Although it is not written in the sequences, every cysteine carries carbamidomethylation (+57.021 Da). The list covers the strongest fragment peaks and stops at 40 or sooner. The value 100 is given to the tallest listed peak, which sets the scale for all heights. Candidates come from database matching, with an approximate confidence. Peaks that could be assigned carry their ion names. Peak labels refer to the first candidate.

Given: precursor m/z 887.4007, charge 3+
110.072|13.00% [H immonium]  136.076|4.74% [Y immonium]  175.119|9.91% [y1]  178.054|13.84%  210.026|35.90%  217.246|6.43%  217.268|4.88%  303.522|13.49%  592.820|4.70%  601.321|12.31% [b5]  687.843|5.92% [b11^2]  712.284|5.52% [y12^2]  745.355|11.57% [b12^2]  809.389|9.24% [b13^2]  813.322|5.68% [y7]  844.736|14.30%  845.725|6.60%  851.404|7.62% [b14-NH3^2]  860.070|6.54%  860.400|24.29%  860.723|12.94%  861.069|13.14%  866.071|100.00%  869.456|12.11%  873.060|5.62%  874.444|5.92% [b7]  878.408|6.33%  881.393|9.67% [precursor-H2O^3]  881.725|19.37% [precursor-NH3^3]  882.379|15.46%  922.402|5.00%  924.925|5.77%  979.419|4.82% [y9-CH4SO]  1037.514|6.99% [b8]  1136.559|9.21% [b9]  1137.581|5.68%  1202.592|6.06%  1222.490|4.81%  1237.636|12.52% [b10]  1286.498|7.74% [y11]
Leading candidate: RLETTCIYVTHDQTEAM[+15.9949]TM[+15.9949]GDR
Assignment confidence: 90%
Precursor error: +4.7 ppm
Share of listed intensity explained: 33%
Bonds covered: 10 of 21
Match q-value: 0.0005
Order not fixed by the main ion series: R1-T5, C6-I7, T14-E15, A16-D21

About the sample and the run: Sample source (organism): Cohnella sp. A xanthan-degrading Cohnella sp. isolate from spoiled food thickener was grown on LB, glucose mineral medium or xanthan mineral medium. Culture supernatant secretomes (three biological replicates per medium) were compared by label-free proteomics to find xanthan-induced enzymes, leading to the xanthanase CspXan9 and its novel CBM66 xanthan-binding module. Sample details: strain: 56 VKM B-36720; genome: JAZDQE000000000; material: culture supernatant (secretome); extract: in-gel tryptic digest. Proteolytic enzyme: trypsin. Spectra were acquired by HCD fragmentation; the instrument was Q Exactive HF.